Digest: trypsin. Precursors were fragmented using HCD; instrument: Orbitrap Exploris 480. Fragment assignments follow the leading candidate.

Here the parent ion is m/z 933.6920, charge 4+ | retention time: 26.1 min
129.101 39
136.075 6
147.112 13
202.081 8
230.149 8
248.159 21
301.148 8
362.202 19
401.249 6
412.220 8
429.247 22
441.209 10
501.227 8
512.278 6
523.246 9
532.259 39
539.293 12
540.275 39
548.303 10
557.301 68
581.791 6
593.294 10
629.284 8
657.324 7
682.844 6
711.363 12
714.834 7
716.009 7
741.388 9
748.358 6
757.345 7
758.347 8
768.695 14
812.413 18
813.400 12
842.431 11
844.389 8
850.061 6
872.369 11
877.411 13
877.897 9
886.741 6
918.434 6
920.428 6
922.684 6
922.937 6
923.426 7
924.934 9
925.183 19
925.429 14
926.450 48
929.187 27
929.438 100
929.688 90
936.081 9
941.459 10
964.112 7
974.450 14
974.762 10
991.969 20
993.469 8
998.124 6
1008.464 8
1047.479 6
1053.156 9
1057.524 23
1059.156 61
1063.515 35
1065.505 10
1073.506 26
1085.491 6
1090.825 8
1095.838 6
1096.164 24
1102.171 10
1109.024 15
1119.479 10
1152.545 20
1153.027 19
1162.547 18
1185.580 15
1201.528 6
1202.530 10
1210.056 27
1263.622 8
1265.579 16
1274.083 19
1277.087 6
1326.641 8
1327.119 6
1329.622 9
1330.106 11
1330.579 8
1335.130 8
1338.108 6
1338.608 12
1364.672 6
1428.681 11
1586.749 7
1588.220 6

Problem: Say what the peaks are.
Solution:
129.101 y1-H2O
136.075 immonium Y
147.112 y1
202.081 int SN
230.149 y2-H2O
248.159 y2
301.148 int SNV
362.202 y3
401.249 a4
412.220 b4-NH3
429.247 b4
501.227 int PSTSQ
532.259 y9²⁺
539.293 b5-H2O
540.275 b5-NH3
548.303 y5
557.301 b5
581.791 y10²⁺
593.294 b11²⁺
629.284 int PSTSQQ
657.324 b12²⁺
682.844 y12²⁺
711.363 y6
714.834 b13²⁺
716.009 y18³⁺
741.388 b7
748.358 y13²⁺
758.347 b14²⁺
768.695 y20³⁺
812.413 y7
842.431 b8
877.411 y15²⁺
926.450 y8
929.187 p-H2O⁴⁺
929.438 p-NH3⁴⁺
929.688 p-NH3⁴⁺ M+1
941.459 y16²⁺
964.112 y25³⁺
991.969 y17²⁺
1057.524 b10
1059.156 y28³⁺
1063.515 y9
1073.506 y18²⁺
1109.024 y19²⁺
1152.545 y20²⁺
1185.580 b11
1201.528 y21-NH3²⁺
1210.056 y21²⁺
1263.622 y11
1265.579 y22-NH3²⁺
1274.083 y22²⁺
1277.087 b23-NH3²⁺
1329.622 y23-NH3²⁺
1335.130 b24²⁺
1338.108 y23²⁺
1338.608 y23²⁺ M+1
1364.672 y12
1428.681 b13
1586.749 b15
1588.220 y28²⁺

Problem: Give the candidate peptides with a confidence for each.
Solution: KSNVQPSTSQQQDSAYTKEEMTTVHNTYSVNTK
P(correct): 99%

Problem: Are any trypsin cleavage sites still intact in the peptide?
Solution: Yes, 2: after K1 and K18.

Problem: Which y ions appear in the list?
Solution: y1, y2, y3, y5, y6, y7, y8, y9, y10, y11, y12, y13, y15, y16, y17, y18, y19, y20, y21, y22, y23, y25 and y28.

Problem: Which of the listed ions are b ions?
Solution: b4, b5, b7, b8, b10, b11, b12, b13, b14, b15 and b24.